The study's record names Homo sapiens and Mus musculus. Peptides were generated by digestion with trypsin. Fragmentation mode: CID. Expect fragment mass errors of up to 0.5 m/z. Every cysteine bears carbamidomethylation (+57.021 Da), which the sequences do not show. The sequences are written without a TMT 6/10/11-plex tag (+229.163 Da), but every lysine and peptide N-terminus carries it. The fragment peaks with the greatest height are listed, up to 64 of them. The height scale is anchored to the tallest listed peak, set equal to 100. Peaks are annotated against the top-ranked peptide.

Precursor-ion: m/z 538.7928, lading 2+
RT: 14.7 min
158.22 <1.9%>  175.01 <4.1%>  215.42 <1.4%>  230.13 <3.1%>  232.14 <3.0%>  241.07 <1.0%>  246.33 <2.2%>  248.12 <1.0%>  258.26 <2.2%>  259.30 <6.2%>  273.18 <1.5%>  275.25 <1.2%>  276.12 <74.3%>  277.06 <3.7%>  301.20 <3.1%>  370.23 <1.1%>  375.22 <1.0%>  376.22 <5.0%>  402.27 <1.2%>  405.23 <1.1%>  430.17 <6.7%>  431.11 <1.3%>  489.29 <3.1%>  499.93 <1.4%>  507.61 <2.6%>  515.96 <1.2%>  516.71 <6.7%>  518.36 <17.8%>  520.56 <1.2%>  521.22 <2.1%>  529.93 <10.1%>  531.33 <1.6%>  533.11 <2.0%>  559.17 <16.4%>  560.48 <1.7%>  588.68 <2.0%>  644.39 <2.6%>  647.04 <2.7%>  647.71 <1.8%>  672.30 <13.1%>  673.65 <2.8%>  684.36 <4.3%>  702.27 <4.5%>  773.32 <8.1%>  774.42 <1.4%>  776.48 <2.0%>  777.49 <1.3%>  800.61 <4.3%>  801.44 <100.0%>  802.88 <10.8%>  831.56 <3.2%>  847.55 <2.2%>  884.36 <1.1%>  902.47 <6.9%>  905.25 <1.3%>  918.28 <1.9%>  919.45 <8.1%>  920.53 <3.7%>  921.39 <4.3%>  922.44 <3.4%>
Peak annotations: 175.01 y1 +R, 276.12 y2 +T, 518.36 y4 +IE, 301.20 b1 +A, 430.17 b2 +E, 559.17 b3 +E, 672.30 b4 +I, 801.44 b5 +E, 902.47 b6 +T, 644.39 a4, 773.32 a5, 529.93 p-H2O++, 431.11 b2 isotope
Best hit: AEEIETR
Posterior probability: 0.99
Could also be: none
Chemical formula: C42[13C]4H78N11[15N]O17; Theoretical neutral mass: 1075.5712 Da; Mass error: -0.2 ppm; Bond coverage: 6 of 6; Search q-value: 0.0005; Observed mass: 1075.571 Da